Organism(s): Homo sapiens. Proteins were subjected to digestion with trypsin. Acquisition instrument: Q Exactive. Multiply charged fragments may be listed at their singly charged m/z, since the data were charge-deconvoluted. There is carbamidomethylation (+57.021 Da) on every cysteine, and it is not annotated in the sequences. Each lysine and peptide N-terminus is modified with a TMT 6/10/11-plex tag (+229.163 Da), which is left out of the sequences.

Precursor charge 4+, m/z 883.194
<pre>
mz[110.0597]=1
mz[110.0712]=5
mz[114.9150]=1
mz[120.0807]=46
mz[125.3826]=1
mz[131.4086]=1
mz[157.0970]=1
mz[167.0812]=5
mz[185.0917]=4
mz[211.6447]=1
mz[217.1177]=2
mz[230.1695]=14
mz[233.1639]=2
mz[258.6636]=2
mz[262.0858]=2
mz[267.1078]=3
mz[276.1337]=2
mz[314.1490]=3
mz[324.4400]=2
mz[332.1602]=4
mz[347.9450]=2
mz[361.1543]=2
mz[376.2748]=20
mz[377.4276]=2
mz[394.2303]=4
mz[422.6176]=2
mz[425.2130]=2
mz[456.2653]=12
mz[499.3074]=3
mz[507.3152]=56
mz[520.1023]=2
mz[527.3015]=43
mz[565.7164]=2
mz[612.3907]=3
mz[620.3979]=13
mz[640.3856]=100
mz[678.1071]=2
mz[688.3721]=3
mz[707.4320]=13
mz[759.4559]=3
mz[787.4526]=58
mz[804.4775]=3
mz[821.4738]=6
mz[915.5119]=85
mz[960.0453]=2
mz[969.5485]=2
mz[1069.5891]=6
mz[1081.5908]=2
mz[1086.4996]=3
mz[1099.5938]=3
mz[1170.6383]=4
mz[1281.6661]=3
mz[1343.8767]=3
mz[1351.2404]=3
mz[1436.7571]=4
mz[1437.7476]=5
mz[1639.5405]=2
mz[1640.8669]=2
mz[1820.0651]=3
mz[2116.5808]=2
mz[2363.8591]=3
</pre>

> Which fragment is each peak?
y1+	376.27
y2+	507.32
y3+	620.40
y4+	707.43
y5+	821.47
y7+	1069.59
y8+	1170.64
b2+	456.27
b3+	527.30
b4+	640.39
b5+	787.45
b6+	915.51
b8+	1099.59
y9-H2O+	1281.67
b8-H2O+	1081.59
a3+	499.31
a4+	612.39
a5+	759.46
int. PS-CO	157.10
int. PS-H2O	167.08
int. PS	185.09
int. HE	267.11
int. FQ	276.13
int. PSF-H2O	314.15
int. PSF	332.16
imm H	110.07
imm F	120.08
tag ion	230.17

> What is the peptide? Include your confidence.
PEALFQPSFLGMESCGIHETTFNSIMK
Conf.: high, 99%

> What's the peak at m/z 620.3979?
The ion observed at m/z 620.3979 is y3+. It represents the last 3 residues (IMK), charge 1+.

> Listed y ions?
y1, y2, y3, y4, y5, y7 and y8.